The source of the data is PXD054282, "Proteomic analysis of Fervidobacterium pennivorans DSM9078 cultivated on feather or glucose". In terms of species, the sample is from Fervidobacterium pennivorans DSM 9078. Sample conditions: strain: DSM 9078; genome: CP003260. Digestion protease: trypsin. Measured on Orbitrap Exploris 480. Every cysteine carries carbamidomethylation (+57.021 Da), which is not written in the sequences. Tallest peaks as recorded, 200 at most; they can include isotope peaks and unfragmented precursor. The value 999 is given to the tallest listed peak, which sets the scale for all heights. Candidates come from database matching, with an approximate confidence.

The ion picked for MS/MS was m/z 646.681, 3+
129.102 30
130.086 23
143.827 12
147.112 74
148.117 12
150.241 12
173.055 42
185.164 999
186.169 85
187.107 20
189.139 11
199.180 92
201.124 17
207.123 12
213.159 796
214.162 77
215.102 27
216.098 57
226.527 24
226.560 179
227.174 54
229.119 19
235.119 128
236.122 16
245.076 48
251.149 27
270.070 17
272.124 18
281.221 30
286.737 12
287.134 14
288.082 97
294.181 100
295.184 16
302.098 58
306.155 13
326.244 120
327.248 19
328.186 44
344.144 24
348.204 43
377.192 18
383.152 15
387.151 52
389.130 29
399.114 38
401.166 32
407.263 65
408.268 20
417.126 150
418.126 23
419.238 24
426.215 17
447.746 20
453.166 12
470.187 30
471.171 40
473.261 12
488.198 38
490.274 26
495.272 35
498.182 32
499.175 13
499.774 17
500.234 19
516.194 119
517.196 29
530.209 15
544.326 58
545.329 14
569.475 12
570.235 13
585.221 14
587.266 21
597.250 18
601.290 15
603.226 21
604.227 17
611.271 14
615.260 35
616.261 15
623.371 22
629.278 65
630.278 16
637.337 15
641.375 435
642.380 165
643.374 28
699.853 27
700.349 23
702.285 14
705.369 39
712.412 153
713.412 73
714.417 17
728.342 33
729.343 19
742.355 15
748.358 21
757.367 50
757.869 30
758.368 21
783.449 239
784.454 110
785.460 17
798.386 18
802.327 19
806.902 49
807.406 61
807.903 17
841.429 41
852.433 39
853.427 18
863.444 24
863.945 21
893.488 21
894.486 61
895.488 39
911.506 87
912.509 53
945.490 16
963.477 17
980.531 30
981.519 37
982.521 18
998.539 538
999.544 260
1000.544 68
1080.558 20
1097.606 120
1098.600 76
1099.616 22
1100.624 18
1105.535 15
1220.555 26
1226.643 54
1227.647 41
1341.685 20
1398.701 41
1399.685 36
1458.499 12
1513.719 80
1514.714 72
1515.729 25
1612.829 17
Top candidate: VLIVDGDEVSQAAPHLFK - weak; alternatively VLIVDGDEVSQAAPHIFK - weak
Leucine and isoleucine cannot be told apart here.
Observed mass: 1937.021 Da
Labelled peaks under the best match: 147.112 is y1; 294.181 is y2; 407.263 is y3; 544.326 is y4; 641.375 is y5; 712.412 is y6; 783.449 is y7; 911.506 is y8; 998.539 is y9; 499.774 is y9 2+; 1097.606 is y10; 1341.685 is y12; 1398.701 is y13; 699.853 is y13 2+; 1513.719 is y14; 757.367 is y14 2+; 806.902 is y15 2+; 863.444 is y16 2+; 213.159 is b2; 326.244 is b3; 841.429 is b8; 129.102 is y1-H2O; 130.086 is y1-NH3; 894.486 is y8-NH3; 447.746 is y8-NH3 2+; 980.531 is y9-H2O; 981.519 is y9-NH3; 748.358 is y14-H2O 2+; 798.386 is y15-NH3 2+; 185.164 is a2; 173.055 is internal DG; 187.107 is internal VS; 199.180 is internal LI-CO; 201.124 is internal EV-CO; 207.123 is internal PH-CO; 215.102 is internal VD; 216.098 is internal SQ; 227.174 is internal LI; 229.119 is internal EV; 235.119 is internal PH; 245.076 is internal DE; 251.149 is internal HL; 272.124 is internal VDG; 287.134 is internal SQA; 288.082 is internal DGD; 302.098 is internal GDE; 306.155 is internal APH; 328.186 is internal IVD; 344.144 is internal DEV; 348.204 is internal PHL; 377.192 is internal AAPH; 387.151 is internal VDGD; 401.166 is internal GDEV; 417.126 is internal DGDE; 419.238 is internal APHL; 495.272 is internal PHLF; 148.117 is y1 13C; 186.169 is a2 13C; 214.162 is b2 13C; 236.122 is internal PH 13C; 295.184 is y2 13C; 327.248 is b3 13C; 408.268 is y3 13C; 418.126 is internal DGDE 13C; 545.329 is y4 13C; 642.380 is y5 13C; 700.349 is y13 2+ 13C; 713.412 is y6 13C; 714.417 is y6 13C2; 757.869 is y14 2+ 13C; 758.368 is y14 2+ 13C2; 784.454 is y7 13C; 785.460 is y7 13C2; 807.406 is y15 2+ 13C; 807.903 is y15 2+ 13C2; 863.945 is y16 2+ 13C; 895.488 is y8-NH3 13C; 912.509 is y8 13C; 982.521 is y9-NH3 13C; 999.544 is y9 13C; 1000.544 is y9 13C2; 1098.600 is y10 13C; 1514.714 is y14 13C; 1515.729 is y14 13C2